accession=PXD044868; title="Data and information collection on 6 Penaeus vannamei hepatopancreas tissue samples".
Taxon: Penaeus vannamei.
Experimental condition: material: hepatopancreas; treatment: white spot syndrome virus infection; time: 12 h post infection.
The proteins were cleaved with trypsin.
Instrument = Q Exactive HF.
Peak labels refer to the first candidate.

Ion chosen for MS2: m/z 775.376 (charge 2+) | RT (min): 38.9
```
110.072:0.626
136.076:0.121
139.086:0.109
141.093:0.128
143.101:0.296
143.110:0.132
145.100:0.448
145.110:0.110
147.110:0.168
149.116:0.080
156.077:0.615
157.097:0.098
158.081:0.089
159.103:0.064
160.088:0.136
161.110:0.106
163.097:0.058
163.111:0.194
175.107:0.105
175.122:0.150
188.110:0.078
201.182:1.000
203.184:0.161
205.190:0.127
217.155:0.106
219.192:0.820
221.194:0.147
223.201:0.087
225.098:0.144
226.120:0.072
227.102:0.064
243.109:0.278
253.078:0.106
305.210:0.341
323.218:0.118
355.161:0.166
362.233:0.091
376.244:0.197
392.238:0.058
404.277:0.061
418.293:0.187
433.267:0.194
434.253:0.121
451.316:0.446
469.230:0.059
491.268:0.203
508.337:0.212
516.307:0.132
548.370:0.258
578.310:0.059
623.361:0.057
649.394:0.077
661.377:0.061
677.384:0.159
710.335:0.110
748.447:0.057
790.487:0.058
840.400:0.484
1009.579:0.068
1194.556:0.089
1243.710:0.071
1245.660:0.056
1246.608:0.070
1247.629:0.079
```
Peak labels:
  156.077 y1 +H
  243.109 y2 +S
  710.335 y7
  376.244 b1 +(itraq8)-A
  491.268 b2 +D
  578.310 b3 +S
  840.400 b5 +FD
  1194.556 b9
  225.098 y2-H2O
  355.161 internal DPAA
  110.072 imm H
  305.210 whole tag
ID: (itraq8)-ADSFDPAADLSH
Match confidence: high
Formula: C60[13C]7H100N17[15N]O24; Calculated monoisotopic mass: 1548.7363 Da; Intensity explained: 29%; Cleavages seen: 7 of 11; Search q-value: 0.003; Neutral mass: 1548.737 Da; Residues the ladder does not order: F4-D5, P6-D9